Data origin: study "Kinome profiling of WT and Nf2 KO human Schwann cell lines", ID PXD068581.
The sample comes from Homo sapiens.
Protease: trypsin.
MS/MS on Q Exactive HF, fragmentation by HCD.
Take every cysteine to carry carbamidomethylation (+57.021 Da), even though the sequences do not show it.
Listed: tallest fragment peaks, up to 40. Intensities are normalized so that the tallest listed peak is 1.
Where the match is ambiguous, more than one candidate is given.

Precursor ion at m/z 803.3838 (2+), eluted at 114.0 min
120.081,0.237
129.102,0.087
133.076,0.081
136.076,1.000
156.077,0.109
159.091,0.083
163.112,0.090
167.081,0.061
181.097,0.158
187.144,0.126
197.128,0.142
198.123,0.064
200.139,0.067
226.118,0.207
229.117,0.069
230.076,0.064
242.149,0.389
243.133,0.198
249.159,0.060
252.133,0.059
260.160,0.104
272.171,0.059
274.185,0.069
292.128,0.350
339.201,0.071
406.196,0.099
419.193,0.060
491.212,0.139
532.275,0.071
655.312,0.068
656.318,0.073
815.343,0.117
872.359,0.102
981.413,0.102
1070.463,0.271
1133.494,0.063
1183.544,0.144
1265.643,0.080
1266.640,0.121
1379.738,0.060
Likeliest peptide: LPTPMDCPSAIYQL
Match confidence: 90%
Modified residues: only the fixed ones; Elemental formula: C71H112N16O22S2; Precursor mass error: -3.0 ppm; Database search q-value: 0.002; Source protein: Ephrin type-A receptor 2 (EPHA2, P29317); Organism: Homo sapiens; Cleavage: one end was not made by the enzyme; Order taken from the database: L1-D6, P8-A10, Q13-L14
Fragment assignments:
y2	260.16
b6	655.31
b7	815.34
b10	1070.46
b11	1183.54
y2-H2O	242.15
y2-NH3	243.13
y3-NH3	406.20
b9-H2O	981.41
internal-PSAIY	532.28
imm Y	136.08